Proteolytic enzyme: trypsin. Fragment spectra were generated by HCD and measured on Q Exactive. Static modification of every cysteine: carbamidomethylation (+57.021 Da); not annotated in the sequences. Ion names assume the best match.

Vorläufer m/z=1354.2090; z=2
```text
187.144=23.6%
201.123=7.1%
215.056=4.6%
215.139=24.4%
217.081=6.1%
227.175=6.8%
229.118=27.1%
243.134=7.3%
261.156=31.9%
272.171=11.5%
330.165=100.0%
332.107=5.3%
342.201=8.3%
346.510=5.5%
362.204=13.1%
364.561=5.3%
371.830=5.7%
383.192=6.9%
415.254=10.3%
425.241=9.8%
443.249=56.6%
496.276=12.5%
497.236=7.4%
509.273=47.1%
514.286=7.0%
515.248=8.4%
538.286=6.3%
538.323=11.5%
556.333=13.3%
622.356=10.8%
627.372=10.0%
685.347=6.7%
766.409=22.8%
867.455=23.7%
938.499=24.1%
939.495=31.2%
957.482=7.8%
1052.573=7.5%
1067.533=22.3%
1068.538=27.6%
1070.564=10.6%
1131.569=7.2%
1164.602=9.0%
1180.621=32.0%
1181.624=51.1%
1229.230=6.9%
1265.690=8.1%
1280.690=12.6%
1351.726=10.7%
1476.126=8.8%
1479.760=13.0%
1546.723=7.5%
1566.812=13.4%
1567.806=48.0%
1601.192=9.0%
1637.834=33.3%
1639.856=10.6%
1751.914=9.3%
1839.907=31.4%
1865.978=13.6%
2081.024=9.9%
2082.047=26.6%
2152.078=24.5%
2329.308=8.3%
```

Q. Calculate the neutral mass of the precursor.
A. Applying (m/z − 1.00728) × 2 yields 2706.403 Da.

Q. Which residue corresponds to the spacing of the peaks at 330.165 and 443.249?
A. Gap: 113.084 | Match: leucine or isoleucine (L/I) | Residue mass: 113.084

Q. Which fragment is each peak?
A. 261.16 [y2], 362.20 [y3], 509.27 [y4], 622.36 [y5], 766.41 [y7], 867.46 [y8], 938.50 [y9], 1067.53 [y10], 1180.62 [y11], 1479.76 [y14], 1566.81 [y15], 1637.83 [y16], 2081.02 [y20], 2152.08 [y21], 215.14 [b2], 330.17 [b3], 443.25 [b4], 556.33 [b5], 627.37 [b6], 957.48 [b9], 1070.56 [b10], 425.24 [b4-H2O], 538.32 [b5-H2O], 1052.57 [b10-H2O], 1751.91 [b17-H2O], 187.14 [a2], 415.25 [a4], 201.12 [int(SI)], 217.08 [int(SE)], 227.18 [int(LI)], 229.12 [int(LD)], 243.13 [int(LE)], 342.20 [int(LDL)], 1068.54 [y10 13C]

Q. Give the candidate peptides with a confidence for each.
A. TLDLIASENLASEAVLEATGSIFTNK (confidence 0.99)